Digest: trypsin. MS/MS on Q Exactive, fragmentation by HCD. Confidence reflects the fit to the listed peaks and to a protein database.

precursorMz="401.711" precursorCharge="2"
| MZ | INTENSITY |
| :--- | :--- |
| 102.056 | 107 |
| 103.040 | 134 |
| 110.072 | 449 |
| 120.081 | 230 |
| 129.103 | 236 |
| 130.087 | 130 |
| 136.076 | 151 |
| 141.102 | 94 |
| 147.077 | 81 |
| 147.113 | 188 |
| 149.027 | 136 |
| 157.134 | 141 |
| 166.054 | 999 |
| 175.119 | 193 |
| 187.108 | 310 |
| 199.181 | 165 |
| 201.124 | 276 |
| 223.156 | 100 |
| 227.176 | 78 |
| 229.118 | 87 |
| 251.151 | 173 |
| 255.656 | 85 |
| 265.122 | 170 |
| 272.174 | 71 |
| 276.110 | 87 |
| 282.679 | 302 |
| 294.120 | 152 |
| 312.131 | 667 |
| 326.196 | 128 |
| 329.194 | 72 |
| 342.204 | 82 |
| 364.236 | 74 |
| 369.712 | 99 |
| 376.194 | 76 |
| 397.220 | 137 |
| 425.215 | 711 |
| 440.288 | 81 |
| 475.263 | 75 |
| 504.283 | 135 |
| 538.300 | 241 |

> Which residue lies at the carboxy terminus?
It is methionine (M).

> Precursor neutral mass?
801.407 Da, the result of (m/z minus 1.00728) times 2.

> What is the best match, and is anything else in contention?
{"SSHLIVM[Oxidation]": "good"}

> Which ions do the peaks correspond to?
y1 (166.054), b4 (425.215), b3 (312.131), imm. H (110.072), y2-CH4SO (201.124), b5 (538.300), internal-HL (251.151), y2 (265.122), internal-LI-CO (199.181), b3-H2O (294.120), a4 (397.220), y1-CH4SO (102.056), internal-HL-CO (223.156), prec-CH4SO²⁺ (369.712), a2 (147.077), internal-LI (227.176), internal-HLI (364.236)

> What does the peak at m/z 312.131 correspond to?
m/z: 312.131 | Ion: b3 | Description: the first 3 residues (SSH), charge 1+

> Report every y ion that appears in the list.
y1 and y2.

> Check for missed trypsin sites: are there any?
No site was missed.